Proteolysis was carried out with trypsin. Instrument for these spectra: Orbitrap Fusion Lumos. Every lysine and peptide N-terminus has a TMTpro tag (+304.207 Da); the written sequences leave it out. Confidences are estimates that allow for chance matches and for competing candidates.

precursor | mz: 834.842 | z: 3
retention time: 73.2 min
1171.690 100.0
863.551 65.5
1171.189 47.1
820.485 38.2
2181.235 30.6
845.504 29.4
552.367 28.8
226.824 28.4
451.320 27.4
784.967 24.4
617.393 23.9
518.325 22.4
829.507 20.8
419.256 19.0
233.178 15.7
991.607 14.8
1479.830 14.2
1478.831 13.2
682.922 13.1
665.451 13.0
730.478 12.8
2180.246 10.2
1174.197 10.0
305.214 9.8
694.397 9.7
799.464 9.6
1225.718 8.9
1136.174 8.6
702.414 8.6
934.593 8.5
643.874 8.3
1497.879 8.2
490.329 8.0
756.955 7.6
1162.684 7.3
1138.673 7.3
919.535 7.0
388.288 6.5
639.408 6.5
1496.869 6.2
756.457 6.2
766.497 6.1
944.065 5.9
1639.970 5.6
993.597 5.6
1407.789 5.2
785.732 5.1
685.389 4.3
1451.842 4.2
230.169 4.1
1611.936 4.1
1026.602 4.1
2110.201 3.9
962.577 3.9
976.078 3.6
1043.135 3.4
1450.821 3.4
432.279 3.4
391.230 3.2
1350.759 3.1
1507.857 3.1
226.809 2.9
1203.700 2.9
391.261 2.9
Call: NVVLDKSFGAPTITK
Estimated probability: 99%
Modified residues: only the fixed ones | Elemental formula: C96[13C]21H195N21[15N]6O31 | Share of listed intensity explained: 52% | Cleavages seen: 14 of 14 | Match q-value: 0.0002 | Observed mass: 2501.504 Da | Order not shown by the fragments: none
Peak identities: {"305.214": "cleaved tag", "391.261": "a1", "419.256": "b1", "432.279": "y5²⁺", "451.320": "y1", "490.329": "a2", "518.325": "b2", "552.367": "y2", "617.393": "b3", "639.408": "b6²⁺", "665.451": "y3", "682.922": "b7²⁺", "730.478": "b4", "756.457": "b8²⁺", "756.955": "b8²⁺+i", "766.497": "y4", "784.967": "b9²⁺", "820.485": "b10²⁺", "829.507": "y10²⁺", "845.504": "b5", "863.551": "y5", "919.535": "b12²⁺", "934.593": "y6", "976.078": "b13²⁺", "991.607": "y7", "1026.602": "b14²⁺", "1138.673": "y8", "1225.718": "y9", "1639.970": "b10"}